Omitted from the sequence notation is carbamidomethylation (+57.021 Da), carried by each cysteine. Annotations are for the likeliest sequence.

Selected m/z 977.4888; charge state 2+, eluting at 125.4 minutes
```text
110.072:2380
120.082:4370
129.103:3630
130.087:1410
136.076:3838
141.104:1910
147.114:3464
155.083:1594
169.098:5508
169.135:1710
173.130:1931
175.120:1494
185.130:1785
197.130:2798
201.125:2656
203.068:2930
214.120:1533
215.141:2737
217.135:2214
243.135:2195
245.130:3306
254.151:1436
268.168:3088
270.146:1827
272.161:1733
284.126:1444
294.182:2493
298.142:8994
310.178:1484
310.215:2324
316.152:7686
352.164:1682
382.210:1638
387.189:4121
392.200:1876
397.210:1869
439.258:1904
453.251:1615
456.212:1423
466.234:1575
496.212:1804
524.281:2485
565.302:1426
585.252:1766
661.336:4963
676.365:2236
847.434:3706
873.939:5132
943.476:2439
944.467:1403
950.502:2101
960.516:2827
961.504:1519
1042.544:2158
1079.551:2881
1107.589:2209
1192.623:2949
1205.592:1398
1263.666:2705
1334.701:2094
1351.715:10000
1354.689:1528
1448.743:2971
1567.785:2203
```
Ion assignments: 147.11: y1 | 310.18: y2 | 524.28: y4 | 661.34: y5 | 847.43: y7 | 960.52: y8 | 1107.59: y9 | 1351.72: y11 | 676.37: y11++ | 1567.79: y13 | 203.07: b2 | 316.15: b3 | 387.19: b4 | 129.10: y1-H2O | 130.09: y1-NH3 | 298.14: b3-H2O | 456.21: b5-H2O | 585.25: b6-H2O | 173.13: int SL-CO | 185.13: int LA | 201.13: int SL | 217.14: int PF-CO | 245.13: int PF | 254.15: int SLA-H2O | 272.16: int SLA | 352.16: int VHD | 392.20: int PFF | 110.07: imm(H) | 120.08: imm(F) | 136.08: imm(Y)
Ranking:
  DSLASEPFFLSVHDVYK - 99%
Calculated mass: 1952.9520 Da
Precursor mass error: +5.7 ppm
Explained intensity: 56%
Bond coverage: 11 of 16
Protein match: Ribosome dissociation factor GTPase (CAALFM_C704260WA, A0A1D8PRL2)
Location: 367-383

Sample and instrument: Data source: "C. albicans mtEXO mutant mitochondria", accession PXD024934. Biological source: Candida albicans. Sample details: material: isolated mitochondria; extract: FASP trypsin digest. The digestion used trypsin. Run on LTQ Orbitrap Elite, fragmented with HCD.